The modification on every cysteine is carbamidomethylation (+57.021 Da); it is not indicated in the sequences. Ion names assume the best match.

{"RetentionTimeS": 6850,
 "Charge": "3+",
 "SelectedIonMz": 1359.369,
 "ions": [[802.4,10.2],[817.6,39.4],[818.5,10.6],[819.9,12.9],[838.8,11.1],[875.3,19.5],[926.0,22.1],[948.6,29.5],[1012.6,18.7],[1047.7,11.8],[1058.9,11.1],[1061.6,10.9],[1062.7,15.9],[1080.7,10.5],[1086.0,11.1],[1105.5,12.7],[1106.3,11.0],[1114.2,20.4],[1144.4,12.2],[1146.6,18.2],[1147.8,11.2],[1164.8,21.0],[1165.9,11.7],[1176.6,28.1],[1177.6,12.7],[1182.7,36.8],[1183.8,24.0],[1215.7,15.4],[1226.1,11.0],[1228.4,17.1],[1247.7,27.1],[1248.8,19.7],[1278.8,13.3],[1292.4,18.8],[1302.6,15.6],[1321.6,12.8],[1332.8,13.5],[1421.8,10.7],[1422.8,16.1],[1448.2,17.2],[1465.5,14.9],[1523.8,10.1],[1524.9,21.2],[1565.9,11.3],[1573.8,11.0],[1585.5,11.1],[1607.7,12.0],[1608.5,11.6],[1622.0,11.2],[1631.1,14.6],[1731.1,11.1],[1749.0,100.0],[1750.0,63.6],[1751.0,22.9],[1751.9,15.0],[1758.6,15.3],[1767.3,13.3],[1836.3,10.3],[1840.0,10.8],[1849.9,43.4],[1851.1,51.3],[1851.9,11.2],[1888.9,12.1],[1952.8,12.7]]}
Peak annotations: 817.6 [y8], 948.6 [y9], 1061.6 [y10], 1176.6 [y11], 1247.7 [y12], 1523.8 [y14], 1749.0 [y16], 875.3 [y16(2+)], 1849.9 [y17], 1047.7 [y19(2+)], 1012.6 [b9], 1182.7 [b11], 1421.8 [b14], 1114.2 [b21(2+)], 1767.3 [b32(2+)], 1164.8 [b11-H2O or b22(2+)], 818.5 [y8 isotope], 1177.6 [y11 isotope], 1183.8 [b11 isotope], 1248.8 [y12 isotope], 1750.0 [y16 isotope], 1851.1 [y17 isotope]
Leading candidate: KLLLDINDSGLPAAGEFLDMITPQYLADLMSWGAIGAR
Estimated confidence: 90%
Could also be: none found
Molecular formula: C184H291N45O55S2 | Calculated monoisotopic mass: 4075.0799 Da | Matched intensity: 52% | Bond coverage: 13 of 37 | Measured neutral mass: 4075.085 Da | Order not fixed by the main ion series: K1-S9, G10-L11, P12-A14, G15-D19, M20-I21, P23-Q24, Y25-L26, S31-W32, G33-R38

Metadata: The peptides result from digestion with trypsin. Spectra were acquired by CID fragmentation; the instrument was LTQ Orbitrap Elite. Fragments were measured at unit resolution, so match them within 0.5 m/z.